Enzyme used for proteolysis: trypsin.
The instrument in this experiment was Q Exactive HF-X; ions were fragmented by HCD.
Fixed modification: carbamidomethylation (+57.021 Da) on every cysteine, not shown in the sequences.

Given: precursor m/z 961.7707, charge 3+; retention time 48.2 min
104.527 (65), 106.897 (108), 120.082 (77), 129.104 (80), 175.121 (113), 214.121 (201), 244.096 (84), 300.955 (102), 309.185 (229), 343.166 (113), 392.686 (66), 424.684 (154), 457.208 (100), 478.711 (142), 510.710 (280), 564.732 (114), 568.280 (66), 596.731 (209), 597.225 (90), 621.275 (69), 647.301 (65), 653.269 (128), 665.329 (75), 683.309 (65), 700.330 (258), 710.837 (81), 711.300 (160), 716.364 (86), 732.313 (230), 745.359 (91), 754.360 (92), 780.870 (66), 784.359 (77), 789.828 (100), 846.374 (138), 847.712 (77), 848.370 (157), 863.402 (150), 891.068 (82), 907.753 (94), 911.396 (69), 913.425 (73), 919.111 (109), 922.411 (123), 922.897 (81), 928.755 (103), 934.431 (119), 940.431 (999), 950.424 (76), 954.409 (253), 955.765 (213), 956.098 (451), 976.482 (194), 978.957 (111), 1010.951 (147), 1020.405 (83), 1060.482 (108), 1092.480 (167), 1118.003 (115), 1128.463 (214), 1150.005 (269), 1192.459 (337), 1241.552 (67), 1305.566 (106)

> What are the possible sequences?
VNENKDYLSELDSAIGDGDHGM[Oxidation]NM[Oxidation]AR
Estimated probability: 99%
Could also be: none

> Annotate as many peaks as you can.
ion	m/z
y1	175.121
b2	214.121
int(NE)	244.096
b3	343.166
y7-64^2	392.686
y7^2	424.684
b4	457.208
y9-64^2	478.711
y9^2	510.710
y11-64^2	564.732
b5-17	568.280
y11^2	596.731
y12-64^2	621.275
y6-64	647.301
y12^2	653.269
b6-17	683.309
b6	700.330
b12^2	710.837
y6	711.300
y14^2	732.313
b13-18^2	745.359
b13^2	754.360
b14-18^2	780.870
y7-64	784.359
y15^2	789.828
y16^2	846.374
y23^3	847.712
y7	848.370
b7	863.402
y18-64^2	922.411
precursor-64^3	940.431
y18^2	954.409
precursor-18^3	955.765
precursor-17^3	956.098
b8	976.482
y19-64^2	978.957
y19^2	1010.951
y9	1020.405
y20-64^2	1060.482
y20^2	1092.480
y21-64^2	1118.003
y11-64	1128.463
y21^2	1150.005
y11	1192.459
y12-64	1241.552